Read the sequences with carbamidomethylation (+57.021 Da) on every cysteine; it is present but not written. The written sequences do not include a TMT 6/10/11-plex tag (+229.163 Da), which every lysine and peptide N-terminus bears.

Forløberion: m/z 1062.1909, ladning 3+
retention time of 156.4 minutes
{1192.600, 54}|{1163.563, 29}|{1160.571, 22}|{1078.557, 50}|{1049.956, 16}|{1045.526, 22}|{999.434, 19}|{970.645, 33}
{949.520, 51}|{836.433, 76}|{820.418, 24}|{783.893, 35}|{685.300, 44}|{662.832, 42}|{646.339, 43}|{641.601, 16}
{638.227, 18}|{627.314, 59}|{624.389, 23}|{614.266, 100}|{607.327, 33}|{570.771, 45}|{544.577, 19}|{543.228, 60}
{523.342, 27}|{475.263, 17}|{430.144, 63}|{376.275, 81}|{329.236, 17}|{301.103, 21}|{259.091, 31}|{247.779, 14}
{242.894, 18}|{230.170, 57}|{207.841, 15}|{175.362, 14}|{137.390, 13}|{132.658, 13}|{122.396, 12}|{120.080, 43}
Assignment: VYDTQLENVEAFEGLSDFCNTFK, confident
Bonds covered: 10 of 22
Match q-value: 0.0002
Source protein: C2 domain-containing protein (DYSF, A0ABI7XT33)
Precursor neutral mass: 3183.551 Da
Identified fragments: 120.080 -> Imm-F; 230.170 -> cleaved tag; 329.236 -> b1; 376.275 -> y1; 523.342 -> y2; 607.327 -> b3; 624.389 -> y3; 836.433 -> b5; 949.520 -> b6; 1045.526 -> y6; 1078.557 -> b7; 1192.600 -> b8

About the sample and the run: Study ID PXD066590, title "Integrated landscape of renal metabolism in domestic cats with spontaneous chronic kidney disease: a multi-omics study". Sample organism: Felis catus. Digest: trypsin. The spectra were recorded on Orbitrap Fusion Lumos.